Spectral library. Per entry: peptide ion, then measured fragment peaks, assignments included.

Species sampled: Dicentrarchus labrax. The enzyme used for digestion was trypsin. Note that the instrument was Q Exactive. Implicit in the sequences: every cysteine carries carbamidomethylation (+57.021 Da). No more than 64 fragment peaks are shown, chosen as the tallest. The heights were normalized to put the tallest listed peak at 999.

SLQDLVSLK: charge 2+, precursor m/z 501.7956
70.066(86); 72.081(183) V immonium; 84.045(89) Q-NH3 immonium; 84.081(94) K-NH3 immonium; 86.097(762) L/I immonium; 87.056(68)
88.040(27) D immonium; 92.482(19); 101.071(173) Q immonium; 102.055(26); 104.053(53); 110.072(56)
114.092(27); 120.081(193); 127.087(34); 128.107(36); 129.102(115) y1-H2O; 130.086(73) y1-NH3
136.076(44); 142.086(20); 143.118(20); 147.113(141) y1; 155.081(17); 159.092(56)
169.134(103); 173.128(999) a2; 175.119(42); 185.165(33) int. LV-CO; 187.144(33); 197.128(175)
201.123(168) b2; 204.135(17); 213.160(23) int. LV; 218.150(21); 229.118(43) int. DL; 233.165(75)
242.150(31) int. LQ; 244.093(46) int. QD; 260.197(57) y2; 261.159(24); 282.181(16); 310.212(40)
314.182(16); 328.186(22) int. DLV; 340.150(31); 342.177(18); 347.208(16); 347.229(211) y3
357.177(76) int. LQD; 360.224(28); 392.732(49) y7-H2O(2+); 397.209(23); 411.223(28); 439.219(23)
446.298(60) y4; 475.240(23); 539.281(17) b5-H2O; 545.307(50); 559.381(39) y5; 674.409(121) y6
692.373(35); 742.397(38); 785.440(51) y7-NH3; 802.465(74) y7
Match confidence: 0.99